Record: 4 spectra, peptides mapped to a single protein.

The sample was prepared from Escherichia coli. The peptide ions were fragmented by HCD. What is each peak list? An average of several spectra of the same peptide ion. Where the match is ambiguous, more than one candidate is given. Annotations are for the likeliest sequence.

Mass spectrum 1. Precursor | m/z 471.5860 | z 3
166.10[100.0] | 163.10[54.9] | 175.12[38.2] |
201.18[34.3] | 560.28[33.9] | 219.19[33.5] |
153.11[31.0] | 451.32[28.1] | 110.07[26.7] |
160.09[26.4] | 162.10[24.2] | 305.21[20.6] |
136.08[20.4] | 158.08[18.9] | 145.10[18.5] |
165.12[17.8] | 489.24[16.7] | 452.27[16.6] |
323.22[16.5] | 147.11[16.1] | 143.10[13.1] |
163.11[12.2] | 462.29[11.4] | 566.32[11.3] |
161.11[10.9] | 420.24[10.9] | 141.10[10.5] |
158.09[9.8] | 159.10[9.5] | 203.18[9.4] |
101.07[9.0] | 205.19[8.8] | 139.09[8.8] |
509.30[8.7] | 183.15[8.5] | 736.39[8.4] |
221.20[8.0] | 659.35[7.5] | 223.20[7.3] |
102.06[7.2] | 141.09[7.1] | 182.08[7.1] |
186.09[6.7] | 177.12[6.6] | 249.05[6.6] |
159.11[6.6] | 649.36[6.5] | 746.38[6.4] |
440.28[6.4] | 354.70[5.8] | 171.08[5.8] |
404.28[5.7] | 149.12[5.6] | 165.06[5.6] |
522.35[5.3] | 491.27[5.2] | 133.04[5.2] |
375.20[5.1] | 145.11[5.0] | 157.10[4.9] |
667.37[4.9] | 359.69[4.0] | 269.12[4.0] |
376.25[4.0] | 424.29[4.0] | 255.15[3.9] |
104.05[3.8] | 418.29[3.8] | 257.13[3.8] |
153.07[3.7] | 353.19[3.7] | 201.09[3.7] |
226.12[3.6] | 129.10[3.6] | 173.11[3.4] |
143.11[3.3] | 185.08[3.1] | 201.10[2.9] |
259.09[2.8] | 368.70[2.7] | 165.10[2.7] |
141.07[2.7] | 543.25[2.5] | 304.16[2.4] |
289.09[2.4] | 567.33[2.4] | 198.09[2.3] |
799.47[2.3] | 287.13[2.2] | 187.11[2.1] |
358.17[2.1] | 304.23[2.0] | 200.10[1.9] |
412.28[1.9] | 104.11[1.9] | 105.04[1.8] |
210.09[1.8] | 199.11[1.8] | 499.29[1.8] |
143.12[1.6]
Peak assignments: {"y1 +R": 175.12, "y2 +E": 304.16, "y3 +A": 375.20, "y4 +N": 489.24, "y5 +A": 560.28, "y6 +V": 659.35, "y7 +S": 746.38, "b2 +(itraq8)-FG": 509.30, "b3 +G": 566.32, "b4 +T": 667.37, "y1-NH3": 158.09, "y2-NH3": 287.13, "y3-NH3": 358.17, "y5-NH3": 543.25, "b4-H2O": 649.36, "b5-H2O": 736.39, "a1": 424.29, "imm(E)": 102.06, "tag ion": 305.21, "b3 M+1": 567.33}
Sequence: (itraq8)-FGGTSVANAER
P(correct): 0.99

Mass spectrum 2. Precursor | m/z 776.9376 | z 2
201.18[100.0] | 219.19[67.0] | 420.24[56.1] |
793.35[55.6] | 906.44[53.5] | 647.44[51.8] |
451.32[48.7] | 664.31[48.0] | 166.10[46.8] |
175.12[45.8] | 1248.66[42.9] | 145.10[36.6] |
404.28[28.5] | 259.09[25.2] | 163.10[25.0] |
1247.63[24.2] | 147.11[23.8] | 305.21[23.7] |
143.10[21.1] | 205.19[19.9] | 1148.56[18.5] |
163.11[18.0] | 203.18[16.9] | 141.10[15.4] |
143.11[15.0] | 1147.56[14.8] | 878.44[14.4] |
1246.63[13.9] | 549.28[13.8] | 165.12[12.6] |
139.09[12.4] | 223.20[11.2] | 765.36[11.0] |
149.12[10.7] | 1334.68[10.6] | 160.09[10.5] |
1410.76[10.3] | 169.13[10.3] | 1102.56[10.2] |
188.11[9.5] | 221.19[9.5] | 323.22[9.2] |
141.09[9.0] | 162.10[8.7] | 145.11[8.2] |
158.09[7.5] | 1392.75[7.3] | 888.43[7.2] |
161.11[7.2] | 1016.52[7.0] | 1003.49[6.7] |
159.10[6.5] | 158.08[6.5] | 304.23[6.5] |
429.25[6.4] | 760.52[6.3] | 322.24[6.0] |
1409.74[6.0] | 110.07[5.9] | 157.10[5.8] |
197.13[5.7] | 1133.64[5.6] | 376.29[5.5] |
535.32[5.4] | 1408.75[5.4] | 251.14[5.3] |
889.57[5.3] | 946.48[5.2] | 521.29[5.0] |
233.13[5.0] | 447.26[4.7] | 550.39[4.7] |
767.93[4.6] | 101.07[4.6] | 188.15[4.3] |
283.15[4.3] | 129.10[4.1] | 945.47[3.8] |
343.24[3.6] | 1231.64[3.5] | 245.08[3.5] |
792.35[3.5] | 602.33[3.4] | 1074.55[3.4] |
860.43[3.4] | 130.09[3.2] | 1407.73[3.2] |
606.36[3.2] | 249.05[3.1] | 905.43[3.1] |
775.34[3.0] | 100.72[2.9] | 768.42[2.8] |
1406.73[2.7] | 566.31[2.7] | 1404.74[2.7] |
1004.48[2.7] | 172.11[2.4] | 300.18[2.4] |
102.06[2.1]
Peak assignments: {"y1 +K(itraq8)": 451.32, "y2 +V": 550.39, "y3 +P": 647.44, "y4 +L": 760.52, "y5 +E": 889.57, "y7 +ED": 1133.64, "b1 +(itraq8)-D": 420.24, "b2 +E": 549.28, "b3 +D": 664.31, "b4 +E": 793.35, "b5 +L": 906.44, "b6 +P": 1003.49, "b7 +V": 1102.56, "b4-H2O": 775.34, "b5-H2O": 888.43, "a2": 521.29, "a4": 765.36, "a5": 878.44, "a7": 1074.55, "prec-H2O²⁺": 767.93, "prec-NH3²⁺": 768.42, "imm(E)": 102.06, "tag ion": 305.21, "b6 M+1": 1004.48}
Sequence: (itraq8)-DEDELPVK(itraq8)
P(correct): 0.99

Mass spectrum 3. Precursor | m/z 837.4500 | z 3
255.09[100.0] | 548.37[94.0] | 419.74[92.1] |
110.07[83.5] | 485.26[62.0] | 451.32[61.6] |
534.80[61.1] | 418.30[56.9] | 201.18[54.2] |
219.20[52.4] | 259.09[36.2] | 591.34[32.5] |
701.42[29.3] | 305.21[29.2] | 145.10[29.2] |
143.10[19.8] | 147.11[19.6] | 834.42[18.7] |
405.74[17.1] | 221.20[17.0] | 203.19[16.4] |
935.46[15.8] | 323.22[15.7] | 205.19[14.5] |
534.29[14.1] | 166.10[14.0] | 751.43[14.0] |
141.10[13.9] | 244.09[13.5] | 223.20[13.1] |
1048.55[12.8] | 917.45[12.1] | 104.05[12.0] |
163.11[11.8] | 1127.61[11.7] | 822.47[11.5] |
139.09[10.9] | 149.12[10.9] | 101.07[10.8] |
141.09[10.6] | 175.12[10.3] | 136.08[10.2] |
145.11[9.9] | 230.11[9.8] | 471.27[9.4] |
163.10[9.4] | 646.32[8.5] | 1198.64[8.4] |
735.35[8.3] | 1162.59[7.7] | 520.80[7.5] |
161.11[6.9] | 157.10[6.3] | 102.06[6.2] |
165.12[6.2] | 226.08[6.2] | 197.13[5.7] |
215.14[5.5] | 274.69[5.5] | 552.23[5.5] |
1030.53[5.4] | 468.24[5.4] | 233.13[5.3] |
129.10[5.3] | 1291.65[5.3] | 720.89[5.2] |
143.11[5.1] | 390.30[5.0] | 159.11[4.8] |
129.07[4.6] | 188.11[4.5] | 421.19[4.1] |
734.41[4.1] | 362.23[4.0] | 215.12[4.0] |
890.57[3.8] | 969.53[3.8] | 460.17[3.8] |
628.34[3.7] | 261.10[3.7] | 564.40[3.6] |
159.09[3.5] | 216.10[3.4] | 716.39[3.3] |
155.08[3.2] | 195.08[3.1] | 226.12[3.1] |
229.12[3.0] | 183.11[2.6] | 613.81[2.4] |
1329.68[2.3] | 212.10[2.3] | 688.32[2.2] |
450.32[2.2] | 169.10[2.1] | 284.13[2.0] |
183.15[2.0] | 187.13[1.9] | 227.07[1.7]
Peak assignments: {"y1 +K(itraq8)": 451.32, "y4 +GNE": 751.43, "y5 +A": 822.47, "y8 +GFT": 1127.61, "y9 +A": 1198.64, "y10 +M": 1329.68, "b1 +(itraq8)-I": 418.30, "b4 +PAD": 701.42, "b5²⁺ +H": 419.74, "b6 +M": 969.53, "b6²⁺": 485.26, "b7²⁺ +V": 534.80, "b8²⁺ +L": 591.34, "b11²⁺ +MAG": 720.89, "b17²⁺": 1030.53, "y4-NH3": 734.41, "a1": 390.30, "int(TAG-H2O)": 212.10, "int(TAG)": 230.11, "int(PAD)": 284.13, "int(PADH)": 421.19, "int(PADHM)": 552.23, "imm(E)": 102.06, "imm(M)": 104.05, "imm(H)": 110.07, "tag ion": 305.21}
Sequence: (itraq8)-IPADHMVLMAGFTAGNEK(itraq8)
P(correct): 0.99

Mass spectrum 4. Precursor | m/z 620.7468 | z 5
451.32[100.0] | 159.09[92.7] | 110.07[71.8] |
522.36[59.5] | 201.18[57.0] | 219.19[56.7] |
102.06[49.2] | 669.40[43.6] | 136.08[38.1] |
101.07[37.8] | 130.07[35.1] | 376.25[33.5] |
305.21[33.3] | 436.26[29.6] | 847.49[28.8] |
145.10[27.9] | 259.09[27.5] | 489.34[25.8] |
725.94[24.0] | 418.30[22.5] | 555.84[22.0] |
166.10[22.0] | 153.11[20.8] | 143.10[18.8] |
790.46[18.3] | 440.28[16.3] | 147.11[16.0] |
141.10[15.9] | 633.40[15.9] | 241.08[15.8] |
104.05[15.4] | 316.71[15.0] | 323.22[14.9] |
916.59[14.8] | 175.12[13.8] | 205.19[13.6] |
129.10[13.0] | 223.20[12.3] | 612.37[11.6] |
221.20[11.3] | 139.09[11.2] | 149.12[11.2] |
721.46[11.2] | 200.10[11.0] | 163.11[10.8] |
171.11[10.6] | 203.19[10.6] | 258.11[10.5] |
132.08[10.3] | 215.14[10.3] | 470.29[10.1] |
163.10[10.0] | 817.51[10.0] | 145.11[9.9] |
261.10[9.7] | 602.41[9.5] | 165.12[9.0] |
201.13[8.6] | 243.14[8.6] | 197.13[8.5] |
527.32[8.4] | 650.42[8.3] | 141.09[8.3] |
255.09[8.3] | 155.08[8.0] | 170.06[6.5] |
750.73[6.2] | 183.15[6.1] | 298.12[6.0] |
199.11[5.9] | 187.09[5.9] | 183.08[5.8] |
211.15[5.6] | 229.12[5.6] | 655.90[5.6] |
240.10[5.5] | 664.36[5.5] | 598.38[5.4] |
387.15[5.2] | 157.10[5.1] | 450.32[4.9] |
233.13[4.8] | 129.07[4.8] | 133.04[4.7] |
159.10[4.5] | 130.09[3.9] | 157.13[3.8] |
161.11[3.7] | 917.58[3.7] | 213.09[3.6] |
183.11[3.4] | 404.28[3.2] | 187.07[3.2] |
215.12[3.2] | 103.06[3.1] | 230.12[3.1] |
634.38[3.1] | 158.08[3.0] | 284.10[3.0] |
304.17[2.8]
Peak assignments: {"y1 +K(itraq8)": 451.32, "y2 +A": 522.36, "y3 +Q": 650.42, "y4 +A": 721.46, "b1 +(itraq8)-A": 376.25, "b2 +L": 489.34, "b5 +LTN": 817.51, "b6 +V": 916.59, "b7²⁺ +H": 527.32, "b8²⁺ +G": 555.84, "b9²⁺ +L": 612.37, "b10²⁺ +N": 669.40, "b11²⁺ +L": 725.94, "b12²⁺ +E": 790.46, "b13²⁺ +N": 847.49, "y3-NH3": 633.40, "int(QEE)": 387.15, "imm(Q)": 101.07, "imm(E)": 102.06, "imm(H)": 110.07, "imm(W)": 159.09, "tag ion": 305.21, "b6 M+1": 917.58}
Sequence: (itraq8)-ALLTNVHGLNLENWQEELAQAK(itraq8)
P(correct): 0.99

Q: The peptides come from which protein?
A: Bifunctional aspartokinase/homoserine dehydrogenase 1 (thrA, P00561).

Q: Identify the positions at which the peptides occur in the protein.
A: FGGTSVANAER (6-16), IPADHMVLMAGFTAGNEK (179-196), DEDELPVK (300-307), ALLTNVHGLNLENWQEELAQAK (508-529).

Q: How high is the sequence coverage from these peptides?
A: 59 of 820 residues; coverage 7%.